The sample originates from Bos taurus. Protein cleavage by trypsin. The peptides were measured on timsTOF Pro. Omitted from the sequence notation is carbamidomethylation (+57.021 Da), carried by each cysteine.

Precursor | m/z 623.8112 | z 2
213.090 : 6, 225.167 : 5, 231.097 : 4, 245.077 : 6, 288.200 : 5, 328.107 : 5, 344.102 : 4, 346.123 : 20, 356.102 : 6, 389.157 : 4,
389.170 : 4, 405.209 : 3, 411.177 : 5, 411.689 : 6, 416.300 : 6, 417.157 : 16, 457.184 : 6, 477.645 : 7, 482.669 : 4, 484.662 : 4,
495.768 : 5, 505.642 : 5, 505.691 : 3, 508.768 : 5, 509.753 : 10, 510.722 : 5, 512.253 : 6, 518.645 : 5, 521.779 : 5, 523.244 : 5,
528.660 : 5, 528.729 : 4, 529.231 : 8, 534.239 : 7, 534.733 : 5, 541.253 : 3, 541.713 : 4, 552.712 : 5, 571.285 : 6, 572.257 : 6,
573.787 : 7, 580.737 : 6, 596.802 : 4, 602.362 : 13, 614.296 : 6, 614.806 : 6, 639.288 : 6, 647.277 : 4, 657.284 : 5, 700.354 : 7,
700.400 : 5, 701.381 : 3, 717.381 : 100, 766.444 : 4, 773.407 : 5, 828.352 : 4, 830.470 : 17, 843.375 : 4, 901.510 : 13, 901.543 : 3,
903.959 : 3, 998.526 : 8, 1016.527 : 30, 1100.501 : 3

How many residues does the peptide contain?
Number of residues: 11.

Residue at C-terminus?
It is lysine (K).

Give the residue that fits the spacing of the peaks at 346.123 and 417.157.
Gap of 71.034 observed, consistent with residue mass 71.037 for alanine (A).

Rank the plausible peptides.
TEDAIDGERLK 99%

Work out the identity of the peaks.
416.300 y(3) | 602.362 y(5) | 717.381 y(6) | 830.470 y(7) | 901.510 y(8) | 1016.527 y(9) | 508.768 y(9)++ | 231.097 b(2) | 346.123 b(3) | 417.157 b(4) | 1100.501 b(10) | 700.354 y(6)-NH3 | 998.526 y(9)-H2O | 213.090 b(2)-H2O | 614.806 p-H2O++ | 245.077 ED internal

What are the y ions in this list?
y3, y5, y6, y7, y8 and y9.